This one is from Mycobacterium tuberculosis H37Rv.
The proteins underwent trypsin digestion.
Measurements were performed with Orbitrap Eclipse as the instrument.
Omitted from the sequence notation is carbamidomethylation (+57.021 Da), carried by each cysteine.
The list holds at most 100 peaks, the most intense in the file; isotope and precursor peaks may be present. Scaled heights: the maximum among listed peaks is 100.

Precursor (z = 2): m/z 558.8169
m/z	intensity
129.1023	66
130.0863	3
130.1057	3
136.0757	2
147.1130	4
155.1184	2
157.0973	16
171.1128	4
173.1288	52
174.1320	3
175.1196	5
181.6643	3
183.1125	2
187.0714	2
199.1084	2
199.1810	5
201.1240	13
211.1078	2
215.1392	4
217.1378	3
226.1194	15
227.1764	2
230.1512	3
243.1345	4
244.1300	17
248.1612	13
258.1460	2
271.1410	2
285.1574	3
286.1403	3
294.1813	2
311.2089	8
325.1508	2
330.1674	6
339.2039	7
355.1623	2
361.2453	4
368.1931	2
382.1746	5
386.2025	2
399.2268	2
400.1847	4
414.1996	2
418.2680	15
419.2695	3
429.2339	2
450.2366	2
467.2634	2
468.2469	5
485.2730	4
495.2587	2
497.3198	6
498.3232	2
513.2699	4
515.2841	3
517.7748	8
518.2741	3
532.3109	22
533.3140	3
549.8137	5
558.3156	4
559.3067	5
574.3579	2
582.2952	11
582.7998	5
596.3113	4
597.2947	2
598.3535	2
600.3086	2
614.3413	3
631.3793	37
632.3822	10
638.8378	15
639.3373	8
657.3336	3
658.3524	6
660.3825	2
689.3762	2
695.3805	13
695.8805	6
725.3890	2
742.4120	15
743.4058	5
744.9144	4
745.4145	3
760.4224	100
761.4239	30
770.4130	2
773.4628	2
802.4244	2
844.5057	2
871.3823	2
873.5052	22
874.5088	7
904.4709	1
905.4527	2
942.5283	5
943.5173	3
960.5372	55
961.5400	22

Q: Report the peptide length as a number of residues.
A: A total of 11 residues.

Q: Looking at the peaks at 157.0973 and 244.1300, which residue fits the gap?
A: The interval measures 87.0327 and matches serine (S), residue mass 87.0320.

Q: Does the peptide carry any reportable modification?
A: No.

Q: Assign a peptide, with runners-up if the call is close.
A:
1. GVSIEVNGLTK	99%

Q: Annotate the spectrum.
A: a2 (129.10), y1-NH3 (130.09), a2 isotope (130.11), y1 (147.11), b2 (157.10), internal-GL (171.11), internal-SI-CO (173.13), internal-SI-CO isotope (174.13), internal-SI-H2O (183.11), internal-SI (201.12), internal-LT (215.14), b3-H2O (226.12), y2-H2O (230.15), internal-IE (243.13), b3 (244.13), y2 (248.16), y5-NH3(2+) (258.15), internal-VNG (271.14), internal-NGL (285.16), internal-SIE (330.17), b4-H2O (339.20), y3 (361.25), internal-NGLT (386.20), internal-EVNG (400.18), y4 (418.27), y4 isotope (419.27), internal-VSIE (429.23), b5-H2O (468.25), y5-NH3 (515.28), y5 (532.31), y5 isotope (533.31), parent-H2O(2+) (549.81), y6 (631.38), y6 isotope (632.38), y7-H2O (742.41), y7 (760.42), y7 isotope (761.42), y8 (873.51), y8 isotope (874.51), y9-H2O (942.53), y9-NH3 (943.52), y9 (960.54), y9 isotope (961.54)

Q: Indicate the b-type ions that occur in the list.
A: b2 and b3.